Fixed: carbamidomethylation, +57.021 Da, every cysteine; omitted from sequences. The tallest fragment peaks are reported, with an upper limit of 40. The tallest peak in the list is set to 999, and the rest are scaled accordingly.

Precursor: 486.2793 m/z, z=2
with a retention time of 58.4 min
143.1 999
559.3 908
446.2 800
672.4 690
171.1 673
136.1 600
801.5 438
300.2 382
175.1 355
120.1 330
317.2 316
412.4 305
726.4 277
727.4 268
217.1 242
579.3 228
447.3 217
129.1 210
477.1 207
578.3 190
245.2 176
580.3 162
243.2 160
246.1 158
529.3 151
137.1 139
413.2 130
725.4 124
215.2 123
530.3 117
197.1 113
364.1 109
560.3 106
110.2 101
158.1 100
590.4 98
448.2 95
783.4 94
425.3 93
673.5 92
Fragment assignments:
143.1 a2
559.3 y5
446.2 y4
672.4 y6
171.1 b2
801.5 y7
300.2 b3
175.1 y1
317.2 y3
726.4 b7
447.3 y4 isotope
477.1 parent-H2O++
246.1 y2
560.3 y5 isotope
158.1 y1-NH3
783.4 y7-H2O
673.5 y6 isotope
ID: GLELIEAAR
Probability correct: 0.99
Other possibilities: none
Mods: none | Share of listed intensity explained: 61% | Bond coverage: 7 of 8 | Precursor neutral mass: 970.544 Da | Stretches of unproven order: G1-L2

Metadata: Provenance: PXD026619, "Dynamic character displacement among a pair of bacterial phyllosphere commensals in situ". The study's record names Rhizobium sp. Leaf68 and Sphingomonas sp. Leaf257. Proteolysis was carried out with trypsin. The fragmentation method was HCD, and the measurements were made on Orbitrap Fusion. Low-resolution MS/MS; allow 0.5 m/z on fragment masses.